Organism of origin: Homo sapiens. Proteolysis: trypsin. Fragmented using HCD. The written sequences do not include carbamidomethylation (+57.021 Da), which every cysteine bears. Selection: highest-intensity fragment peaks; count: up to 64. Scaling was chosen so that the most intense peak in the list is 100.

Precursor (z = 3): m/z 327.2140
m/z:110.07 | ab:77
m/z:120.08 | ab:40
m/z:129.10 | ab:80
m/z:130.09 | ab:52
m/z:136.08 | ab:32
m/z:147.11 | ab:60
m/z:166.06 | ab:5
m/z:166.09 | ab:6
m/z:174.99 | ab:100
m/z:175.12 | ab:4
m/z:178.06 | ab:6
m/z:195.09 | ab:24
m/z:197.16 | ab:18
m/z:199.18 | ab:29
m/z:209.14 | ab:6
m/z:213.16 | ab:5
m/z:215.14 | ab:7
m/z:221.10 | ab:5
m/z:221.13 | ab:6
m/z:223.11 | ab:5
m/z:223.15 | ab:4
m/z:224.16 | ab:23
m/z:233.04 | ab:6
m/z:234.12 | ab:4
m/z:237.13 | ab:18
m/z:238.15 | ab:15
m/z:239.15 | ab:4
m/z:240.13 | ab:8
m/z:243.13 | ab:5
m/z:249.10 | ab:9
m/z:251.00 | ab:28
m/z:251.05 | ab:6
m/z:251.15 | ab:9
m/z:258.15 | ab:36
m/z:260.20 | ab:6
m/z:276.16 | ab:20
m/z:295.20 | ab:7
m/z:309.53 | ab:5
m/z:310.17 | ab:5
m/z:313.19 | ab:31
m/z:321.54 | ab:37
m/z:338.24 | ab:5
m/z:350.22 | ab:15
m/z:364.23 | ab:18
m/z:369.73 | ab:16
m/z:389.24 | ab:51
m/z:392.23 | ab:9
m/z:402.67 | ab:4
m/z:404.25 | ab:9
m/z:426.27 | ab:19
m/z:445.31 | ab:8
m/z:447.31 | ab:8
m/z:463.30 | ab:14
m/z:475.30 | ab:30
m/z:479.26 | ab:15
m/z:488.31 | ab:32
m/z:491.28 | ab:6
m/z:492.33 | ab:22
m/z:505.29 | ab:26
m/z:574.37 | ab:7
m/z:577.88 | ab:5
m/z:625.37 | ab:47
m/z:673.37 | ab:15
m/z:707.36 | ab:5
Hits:
- KIIHVLEK (prob. 99%)
PTMs: none | Monoisotopic mass: 978.6226 Da | Share of listed intensity explained: 61% | Protein match: BAG family molecular chaperone regulator 4 (BAG4, O95429) | Residues: 382-389 | Stretches of unproven order: none
Peaks accounted for:
m/z:110.07 | ab:77 | label:Imm-H
m/z:120.08 | ab:40 | label:?
m/z:129.10 | ab:80 | label:y_1-H2O
m/z:130.09 | ab:52 | label:y_1-NH3
m/z:136.08 | ab:32 | label:?
m/z:147.11 | ab:60 | label:y_1
m/z:166.06 | ab:5 | label:?
m/z:166.09 | ab:6 | label:?
m/z:174.99 | ab:100 | label:?
m/z:175.12 | ab:4 | label:?
m/z:178.06 | ab:6 | label:?
m/z:195.09 | ab:24 | label:?
m/z:197.16 | ab:18 | label:?
m/z:199.18 | ab:29 | label:?
m/z:209.14 | ab:6 | label:internal HV-CO
m/z:213.16 | ab:5 | label:internal VL
m/z:215.14 | ab:7 | label:internal LE-CO
m/z:221.10 | ab:5 | label:?
m/z:221.13 | ab:6 | label:?
m/z:223.11 | ab:5 | label:?
m/z:223.15 | ab:4 | label:internal IH-CO
m/z:224.16 | ab:23 | label:?
m/z:233.04 | ab:6 | label:?
m/z:234.12 | ab:4 | label:?
m/z:237.13 | ab:18 | label:internal HV
m/z:238.15 | ab:15 | label:b_4-NH3++
m/z:239.15 | ab:4 | label:?
m/z:240.13 | ab:8 | label:?
m/z:243.13 | ab:5 | label:internal LE
m/z:249.10 | ab:9 | label:?
m/z:251.00 | ab:28 | label:?
m/z:251.05 | ab:6 | label:?
m/z:251.15 | ab:9 | label:internal IH
m/z:258.15 | ab:36 | label:y_2-H2O
m/z:260.20 | ab:6 | label:?
m/z:276.16 | ab:20 | label:y_2
m/z:295.20 | ab:7 | label:?
m/z:309.53 | ab:5 | label:?
m/z:310.17 | ab:5 | label:?
m/z:313.19 | ab:31 | label:y_5++
m/z:321.54 | ab:37 | label:precursor-NH3+++
m/z:338.24 | ab:5 | label:b_3-NH3
m/z:350.22 | ab:15 | label:internal IHV
m/z:364.23 | ab:18 | label:internal IIH
m/z:369.73 | ab:16 | label:y_6++
m/z:389.24 | ab:51 | label:y_3
m/z:392.23 | ab:9 | label:?
m/z:402.67 | ab:4 | label:?
m/z:404.25 | ab:9 | label:?
m/z:426.27 | ab:19 | label:y_7++
m/z:445.31 | ab:8 | label:?
m/z:447.31 | ab:8 | label:?
m/z:463.30 | ab:14 | label:internal IIHV
m/z:475.30 | ab:30 | label:b_4-NH3
m/z:479.26 | ab:15 | label:internal HVLE
m/z:488.31 | ab:32 | label:y_4
m/z:491.28 | ab:6 | label:?
m/z:492.33 | ab:22 | label:b_4
m/z:505.29 | ab:26 | label:?
m/z:574.37 | ab:7 | label:b_5-NH3
m/z:577.88 | ab:5 | label:?
m/z:625.37 | ab:47 | label:y_5
m/z:673.37 | ab:15 | label:?
m/z:707.36 | ab:5 | label:?